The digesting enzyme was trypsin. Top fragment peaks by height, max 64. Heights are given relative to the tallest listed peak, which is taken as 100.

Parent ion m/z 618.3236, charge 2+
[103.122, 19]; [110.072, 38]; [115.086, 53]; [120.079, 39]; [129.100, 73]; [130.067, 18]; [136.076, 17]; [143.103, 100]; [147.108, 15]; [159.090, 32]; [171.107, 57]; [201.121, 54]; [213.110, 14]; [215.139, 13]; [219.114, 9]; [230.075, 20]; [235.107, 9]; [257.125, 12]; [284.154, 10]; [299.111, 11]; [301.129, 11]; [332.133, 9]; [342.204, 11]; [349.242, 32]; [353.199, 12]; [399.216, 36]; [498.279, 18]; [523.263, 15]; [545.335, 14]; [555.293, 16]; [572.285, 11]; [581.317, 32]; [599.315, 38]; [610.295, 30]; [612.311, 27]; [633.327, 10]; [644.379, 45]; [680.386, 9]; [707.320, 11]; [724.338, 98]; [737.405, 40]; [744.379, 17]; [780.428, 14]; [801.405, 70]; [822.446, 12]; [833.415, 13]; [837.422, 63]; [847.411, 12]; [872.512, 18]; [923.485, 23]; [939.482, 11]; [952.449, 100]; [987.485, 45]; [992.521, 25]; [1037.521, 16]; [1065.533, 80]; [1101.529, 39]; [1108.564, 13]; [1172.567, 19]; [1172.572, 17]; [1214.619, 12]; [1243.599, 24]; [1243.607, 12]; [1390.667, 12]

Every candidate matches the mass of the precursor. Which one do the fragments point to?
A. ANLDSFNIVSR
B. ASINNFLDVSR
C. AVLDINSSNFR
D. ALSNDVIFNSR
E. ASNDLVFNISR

Result: C, AVLDINSSNFR.

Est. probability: 99%
What each peak is:
120.079	immonium F
342.204	internal-LDI
523.263	y_4
610.295	y_5
724.338	y_6
837.422	y_7
952.449	y_8
1065.533	y_9